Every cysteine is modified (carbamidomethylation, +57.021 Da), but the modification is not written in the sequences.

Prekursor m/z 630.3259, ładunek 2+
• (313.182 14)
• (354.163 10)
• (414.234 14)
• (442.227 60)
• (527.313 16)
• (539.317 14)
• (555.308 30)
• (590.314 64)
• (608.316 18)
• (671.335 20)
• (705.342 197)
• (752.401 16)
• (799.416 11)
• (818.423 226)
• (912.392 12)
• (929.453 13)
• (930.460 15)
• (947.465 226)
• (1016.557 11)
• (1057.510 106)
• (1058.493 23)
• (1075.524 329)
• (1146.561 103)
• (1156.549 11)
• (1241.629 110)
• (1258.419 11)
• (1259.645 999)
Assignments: 590.31 = y5, 705.34 = y6, 818.42 = y7, 947.47 = y8, 1075.52 = y9, 1146.56 = y10, 313.18 = b3, 442.23 = b4, 555.31 = b5, 929.45 = y8-H2O, 1057.51 = y9-H2O, 1058.49 = y9-NH3, 414.23 = a4, 527.31 = a5, 1259.65 = p, 930.46 = y8-H2O 13C
Peptide call: LAQELDDGK[+86.0368]GK - 0.85
PTMs: hydroxyisobutyrylation on K9
Molecular formula: C53H90N14O21
Taxon: Mus musculus
Neutral mass: 1258.637 Da
Order not fixed by the main ion series: D7-K11

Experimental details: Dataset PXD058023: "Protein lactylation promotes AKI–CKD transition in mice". The sample was sourced from Mus musculus. Sample conditions: material: kidney. Enzymatic digestion was performed using trypsin. Data acquired on timsTOF Pro. Fragment peaks have been charge-reduced to 1+ wherever their charge could be determined.